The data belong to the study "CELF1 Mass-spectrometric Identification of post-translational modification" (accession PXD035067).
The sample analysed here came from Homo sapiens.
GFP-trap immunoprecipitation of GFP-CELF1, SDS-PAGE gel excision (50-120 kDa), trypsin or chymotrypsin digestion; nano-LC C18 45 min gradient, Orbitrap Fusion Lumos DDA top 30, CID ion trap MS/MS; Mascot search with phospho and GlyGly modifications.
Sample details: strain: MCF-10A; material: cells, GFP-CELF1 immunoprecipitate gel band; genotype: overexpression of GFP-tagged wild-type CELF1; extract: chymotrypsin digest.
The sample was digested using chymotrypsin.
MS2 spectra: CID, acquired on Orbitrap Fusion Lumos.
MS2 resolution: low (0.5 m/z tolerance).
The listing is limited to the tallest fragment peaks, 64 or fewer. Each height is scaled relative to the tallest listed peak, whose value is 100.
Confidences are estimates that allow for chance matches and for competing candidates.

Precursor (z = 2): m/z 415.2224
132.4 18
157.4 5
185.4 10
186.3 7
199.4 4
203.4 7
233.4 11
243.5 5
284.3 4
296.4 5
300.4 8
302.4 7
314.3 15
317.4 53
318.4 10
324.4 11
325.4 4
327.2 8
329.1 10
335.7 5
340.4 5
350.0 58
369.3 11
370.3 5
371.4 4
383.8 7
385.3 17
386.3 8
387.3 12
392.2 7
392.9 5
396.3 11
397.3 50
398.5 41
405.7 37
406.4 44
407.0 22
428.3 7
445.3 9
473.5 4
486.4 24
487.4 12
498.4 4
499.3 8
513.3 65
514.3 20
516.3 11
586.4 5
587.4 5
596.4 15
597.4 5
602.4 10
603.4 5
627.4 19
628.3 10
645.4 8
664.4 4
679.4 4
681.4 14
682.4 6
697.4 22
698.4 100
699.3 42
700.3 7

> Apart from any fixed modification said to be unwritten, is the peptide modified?
None.

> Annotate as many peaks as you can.
y3 +NAL	317.4
y4 +Q	445.3
y5 +A	516.3
y6 +E	645.4
b3 +ALE	314.3
b4 +A	385.3
b5 +Q	513.3
b6 +N	627.4
b7 +A	698.4
y4-NH3	428.3
y5-NH3	499.3
b7-NH3	681.4
a2	157.4
precursor-H2O++	406.4
b5 M+1	514.3
b7-NH3 M+1	682.4
b7 M+1	699.3

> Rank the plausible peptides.
ALEAQNAL
Estimated confidence: secure